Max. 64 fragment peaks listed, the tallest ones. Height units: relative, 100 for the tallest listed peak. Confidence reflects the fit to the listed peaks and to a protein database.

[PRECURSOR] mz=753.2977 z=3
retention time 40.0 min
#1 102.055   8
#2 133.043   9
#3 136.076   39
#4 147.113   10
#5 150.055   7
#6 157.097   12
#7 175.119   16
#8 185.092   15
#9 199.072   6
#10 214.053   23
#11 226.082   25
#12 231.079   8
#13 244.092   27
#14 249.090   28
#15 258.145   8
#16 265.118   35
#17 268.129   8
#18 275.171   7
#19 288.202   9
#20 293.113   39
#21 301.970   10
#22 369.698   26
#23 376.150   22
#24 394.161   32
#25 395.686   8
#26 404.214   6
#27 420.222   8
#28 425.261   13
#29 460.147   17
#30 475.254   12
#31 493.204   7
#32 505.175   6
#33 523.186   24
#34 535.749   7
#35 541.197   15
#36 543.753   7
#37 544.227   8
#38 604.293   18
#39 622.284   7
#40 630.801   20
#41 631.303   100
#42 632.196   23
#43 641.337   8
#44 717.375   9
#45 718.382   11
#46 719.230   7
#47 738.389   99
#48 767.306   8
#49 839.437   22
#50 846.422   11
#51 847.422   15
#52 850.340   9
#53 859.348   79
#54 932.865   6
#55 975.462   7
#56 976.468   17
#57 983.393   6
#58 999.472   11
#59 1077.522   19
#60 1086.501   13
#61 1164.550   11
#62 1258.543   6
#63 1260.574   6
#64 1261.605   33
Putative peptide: YETM(ox)PSC(cam)DGDSC(cam)TPSEHLR, probability 99%
Mods: oxidation on M4, carbamidomethylation on C7 and carbamidomethylation on C12
Elemental formula: C89H136N26O37S3
Calculated mass: 2256.8722 Da
Error: -0.4 ppm
Matched intensity: 59%
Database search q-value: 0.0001
Order taken from the database: Y1-E2, P5-S6, C7-D8, G9-D10, S15-E16
What each peak is: 175.119 is y1, 288.202 is y2, 425.261 is y3, 641.337 is y5, 738.389 is y6, 369.698 is y6^2+, 839.437 is y7, 420.222 is y7^2+, 999.472 is y8, 1086.501 is y9, 543.753 is y9^2+, 1258.543 is y11, 767.306 is y13^2+, 859.348 is y15^2+, 932.865 is y16^2+, 983.393 is y17^2+, 293.113 is b2, 394.161 is b3, 541.197 is b4, 850.340 is y15-18^2+, 376.150 is b3-18, 523.186 is b4-18, 265.118 is a2, 157.097 is int PS-28, 185.092 is int PS, 231.079 is int TM(ox)-18, 249.090 is int TM(ox), 460.147 is int PSC(cam)D, 632.196 is int PSC(cam)DGD, 102.055 is Imm-E, 133.043 is Imm-C(cam), 136.076 is Imm-Y
Likely co-fragmented peptide: ENPSTEEIEAEQK (2+), giving 147.113 is y1, 244.092 is b2, 275.171 is y2, 404.214 is y3, 475.254 is y4, 604.293 is y5, 717.375 is y6, 846.422 is y7, 975.462 is y8

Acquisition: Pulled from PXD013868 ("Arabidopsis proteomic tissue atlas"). The specimen is from Arabidopsis thaliana. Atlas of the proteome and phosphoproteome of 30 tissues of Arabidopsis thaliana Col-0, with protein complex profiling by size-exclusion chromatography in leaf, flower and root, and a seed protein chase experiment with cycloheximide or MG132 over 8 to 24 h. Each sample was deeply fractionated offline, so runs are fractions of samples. Conditions of this sample: strain: Columbia-0; genotype: wild type. Digest: trypsin. Fragmentation: HCD; instrument: Q Exactive HF.